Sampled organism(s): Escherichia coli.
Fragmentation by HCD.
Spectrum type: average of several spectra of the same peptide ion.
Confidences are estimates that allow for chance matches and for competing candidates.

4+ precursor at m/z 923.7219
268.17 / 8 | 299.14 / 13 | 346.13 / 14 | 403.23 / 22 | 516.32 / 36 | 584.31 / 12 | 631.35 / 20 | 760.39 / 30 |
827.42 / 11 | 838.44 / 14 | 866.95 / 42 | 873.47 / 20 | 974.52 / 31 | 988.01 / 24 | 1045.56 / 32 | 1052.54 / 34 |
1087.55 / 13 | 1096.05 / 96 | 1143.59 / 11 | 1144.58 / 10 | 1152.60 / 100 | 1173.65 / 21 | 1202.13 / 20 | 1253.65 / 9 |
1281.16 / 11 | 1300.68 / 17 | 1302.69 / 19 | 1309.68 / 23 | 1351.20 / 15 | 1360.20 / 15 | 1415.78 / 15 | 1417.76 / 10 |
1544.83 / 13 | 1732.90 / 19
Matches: {"AM[+15.9949]LQDIATLTGGTVISEEIGMELEKATLEDLGQAK": "99%"}
PTMs: oxidation on M2
Molecular formula: C157H267N39O58S2
Bond coverage: 21 of 34
From protein: Chaperonin GroEL (groEL, P0A6F5)
Residues: 287-321
Order not shown by the fragments: A1-L9, G12-T13, E18-I19, G32-K35
Annotation: {"b3-CH4SO": 268.17, "SEE internal": 346.13, "y4": 403.23, "y5": 516.32, "y6": 631.35, "y7": 760.39, "y15²⁺": 838.44, "y16²⁺": 866.95, "y8": 873.47, "y9": 974.52, "y18²⁺": 988.01, "y10": 1045.56, "y19²⁺": 1052.54, "y20-NH3²⁺": 1087.55, "y20²⁺": 1096.05, "y21-H2O²⁺": 1143.59, "y21²⁺": 1152.60, "y11": 1173.65, "y22²⁺": 1202.13, "y24²⁺": 1281.16, "y25-H2O²⁺": 1300.68, "y12": 1302.69, "y25²⁺": 1309.68, "y26²⁺": 1360.20, "y13": 1415.78, "y14": 1544.83, "y16": 1732.90}